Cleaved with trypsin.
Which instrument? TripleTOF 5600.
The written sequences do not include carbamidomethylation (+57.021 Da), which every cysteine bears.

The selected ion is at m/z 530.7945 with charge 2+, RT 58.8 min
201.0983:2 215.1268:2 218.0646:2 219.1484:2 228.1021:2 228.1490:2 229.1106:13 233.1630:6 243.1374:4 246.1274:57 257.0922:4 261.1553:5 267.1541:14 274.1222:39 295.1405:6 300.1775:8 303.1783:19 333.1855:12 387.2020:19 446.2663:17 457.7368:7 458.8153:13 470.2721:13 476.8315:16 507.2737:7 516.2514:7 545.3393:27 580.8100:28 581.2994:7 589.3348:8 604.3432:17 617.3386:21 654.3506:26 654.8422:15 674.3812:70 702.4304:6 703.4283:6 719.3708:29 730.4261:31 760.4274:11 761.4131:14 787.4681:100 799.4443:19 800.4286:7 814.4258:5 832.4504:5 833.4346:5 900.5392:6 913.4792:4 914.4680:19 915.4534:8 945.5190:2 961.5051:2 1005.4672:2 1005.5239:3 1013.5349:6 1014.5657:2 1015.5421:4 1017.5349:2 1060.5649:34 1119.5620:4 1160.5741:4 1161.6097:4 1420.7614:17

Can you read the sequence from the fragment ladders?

A neutral mass of 1059.574 Da follows from the precursor at m/z 530.7945 with charge 2+.

y ions, from the C-terminus, starting at water plus a proton (19.018):
y? 333.1855: +314.1677 = a gap (could be K + W, in either order)
y? 446.2663: +113.0808 = L/I
y? 545.3393: +99.0730 = V
y? 674.3812: +129.0419 = E
y? 787.4681: +113.0869 = L/I
y? 900.5392: +113.0711 = L/I
End of the y ladder to MH+: 160.04 = C(+57.02)

Stepping through the b ions from the N-terminus, beginning from a proton (1.007):
b2 274.1222: +273.1149 = a gap (could be C(+57.02) + L/I, or S + W, in either order)
b3 387.2020: +113.0798 = L/I
b4 516.2514: +129.0494 = E
b? 799.4443: +283.1929 = a stretch of undetermined residues
Between the last b ion and the whole peptide (MH+ - H2O): 243.13 = a gap (could be D + K, or R + S, in either order)

The complement of y 333.1855 lies 71.04 from b 799.4443: A

Putting the steps together: CLLEVLA[243.13 Da]. This is not a full sequence. Any L could be I.

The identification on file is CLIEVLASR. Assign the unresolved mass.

- SR: calculated 243.133, observed 243.13
Whole peptide: calculated 1059.575 Da, measured 1059.574.

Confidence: secure, 99%
Ions assigned: {"y3 +ASR": 333.1855, "y4 +L": 446.2663, "y5 +V": 545.3393, "y6 +E": 674.3812, "y7 +I": 787.4681, "y8 +L": 900.5392, "b2 +CL": 274.1222, "b3 +I": 387.2020, "b4 +E": 516.2514, "b7 +VLA": 799.4443, "y4-17^2": 215.1268, "a2": 246.1274}